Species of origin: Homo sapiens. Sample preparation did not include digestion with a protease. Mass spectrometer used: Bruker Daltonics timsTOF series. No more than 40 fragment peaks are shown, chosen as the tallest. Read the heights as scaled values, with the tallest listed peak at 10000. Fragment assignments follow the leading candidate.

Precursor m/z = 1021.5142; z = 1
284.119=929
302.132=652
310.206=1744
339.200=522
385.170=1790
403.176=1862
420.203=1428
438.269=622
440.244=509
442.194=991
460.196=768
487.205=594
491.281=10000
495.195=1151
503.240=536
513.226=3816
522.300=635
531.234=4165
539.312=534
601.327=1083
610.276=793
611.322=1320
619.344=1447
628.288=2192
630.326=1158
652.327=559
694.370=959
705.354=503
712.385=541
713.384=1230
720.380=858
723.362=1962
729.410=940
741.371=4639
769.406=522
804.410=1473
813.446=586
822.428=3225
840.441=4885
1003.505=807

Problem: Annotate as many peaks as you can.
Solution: 491.28: y4 | 619.34: y5 | 720.38: y6 | 302.13: b3 | 403.18: b4 | 531.23: b5 | 628.29: b6 | 741.37: b7 | 840.44: b8 | 385.17: b4-18 | 513.23: b5-18 | 610.28: b6-18 | 723.36: b7-18 | 822.43: b8-18 | 503.24: a5 | 713.38: a7 | 1003.51: p-18 | 310.21: internal PIV | 339.20: internal QPI | 438.27: internal QPIV | 440.24: internal TQPI | 460.20: internal TETQ

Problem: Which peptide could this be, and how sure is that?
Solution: {"ATETQPIVY": "very strong, 99%"}

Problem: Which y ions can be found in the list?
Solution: y4, y5 and y6.